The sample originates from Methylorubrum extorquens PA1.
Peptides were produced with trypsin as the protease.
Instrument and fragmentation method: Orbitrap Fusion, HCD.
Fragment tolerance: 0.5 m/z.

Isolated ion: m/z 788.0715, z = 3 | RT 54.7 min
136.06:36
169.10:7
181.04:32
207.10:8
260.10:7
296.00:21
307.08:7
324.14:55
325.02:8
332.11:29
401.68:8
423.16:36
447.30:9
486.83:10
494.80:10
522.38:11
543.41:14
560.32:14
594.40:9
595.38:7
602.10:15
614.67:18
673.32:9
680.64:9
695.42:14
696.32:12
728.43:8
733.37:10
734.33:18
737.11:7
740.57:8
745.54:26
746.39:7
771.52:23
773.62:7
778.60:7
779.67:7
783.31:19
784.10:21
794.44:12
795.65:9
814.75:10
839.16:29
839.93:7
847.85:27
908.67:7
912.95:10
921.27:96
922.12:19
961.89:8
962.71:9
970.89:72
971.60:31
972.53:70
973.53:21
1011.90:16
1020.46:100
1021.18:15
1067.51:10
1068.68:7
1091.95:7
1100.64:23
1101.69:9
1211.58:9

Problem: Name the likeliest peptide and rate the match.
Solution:
1) YC(+57.02)VVFQTLNHKPELSVNASR (0.99)

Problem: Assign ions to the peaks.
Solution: y_18 2+ at 1020.46, y_16 2+ at 921.27, y_17 2+ at 970.89, y_9 at 972.53, b_2 at 324.14, b_3 at 423.16, immonium Y at 136.06, y_15 2+ at 847.85, y_10 at 1100.64, y_9 iso1 at 973.53, y_14 2+ at 783.31, y_16 3+ at 614.67, b_4 at 522.38, y_9 2+ at 486.83, y_18 3+ at 680.64, y_4 at 447.30, y_10 iso1 at 1101.69, y_7-H2O at 728.43, b_2-NH3 at 307.08

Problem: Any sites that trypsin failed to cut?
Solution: No missed sites.

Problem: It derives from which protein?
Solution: OsmC family protein (BK022_15310, A0A1S1NZ19), residues 149 to 168; number of other genes with the same peptide: 1.